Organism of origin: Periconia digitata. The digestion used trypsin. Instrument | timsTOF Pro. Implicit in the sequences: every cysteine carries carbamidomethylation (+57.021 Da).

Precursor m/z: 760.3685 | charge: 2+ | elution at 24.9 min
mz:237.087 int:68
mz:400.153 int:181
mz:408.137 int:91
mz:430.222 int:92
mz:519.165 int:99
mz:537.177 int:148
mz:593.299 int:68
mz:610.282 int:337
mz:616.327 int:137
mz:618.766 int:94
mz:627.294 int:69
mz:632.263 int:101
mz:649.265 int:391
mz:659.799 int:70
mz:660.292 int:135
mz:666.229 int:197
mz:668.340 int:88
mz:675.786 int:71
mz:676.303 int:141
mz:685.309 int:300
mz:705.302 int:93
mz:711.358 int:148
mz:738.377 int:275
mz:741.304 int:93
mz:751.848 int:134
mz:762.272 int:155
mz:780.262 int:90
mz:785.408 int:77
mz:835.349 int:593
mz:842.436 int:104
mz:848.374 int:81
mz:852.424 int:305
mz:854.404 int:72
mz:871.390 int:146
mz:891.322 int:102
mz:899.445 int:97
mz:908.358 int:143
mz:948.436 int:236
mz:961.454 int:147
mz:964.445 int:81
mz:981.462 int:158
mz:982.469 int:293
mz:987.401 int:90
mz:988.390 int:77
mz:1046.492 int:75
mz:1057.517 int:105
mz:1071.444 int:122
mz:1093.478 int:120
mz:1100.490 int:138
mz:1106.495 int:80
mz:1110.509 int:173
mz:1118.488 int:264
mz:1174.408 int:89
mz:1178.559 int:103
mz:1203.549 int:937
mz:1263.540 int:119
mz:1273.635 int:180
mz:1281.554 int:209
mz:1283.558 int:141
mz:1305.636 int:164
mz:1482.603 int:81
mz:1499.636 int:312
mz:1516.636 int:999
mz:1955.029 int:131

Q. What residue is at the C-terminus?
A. R, that is, arginine.

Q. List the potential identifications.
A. VDTFGTGGLEEPAAR (prob. 99%)

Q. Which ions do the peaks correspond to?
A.
ion	m/z
b7-H2O	660.292
parent-NH3(2+)	751.848
y7	785.408
y8	842.436
y9	899.445
y11	1057.517
b11	1106.495
b12	1203.549
y13	1305.636
Likely also present: SNDPSALWCGEAGR (2+), giving y6 649.265, b7 685.309, y7 835.349, b8 871.390, y8 948.436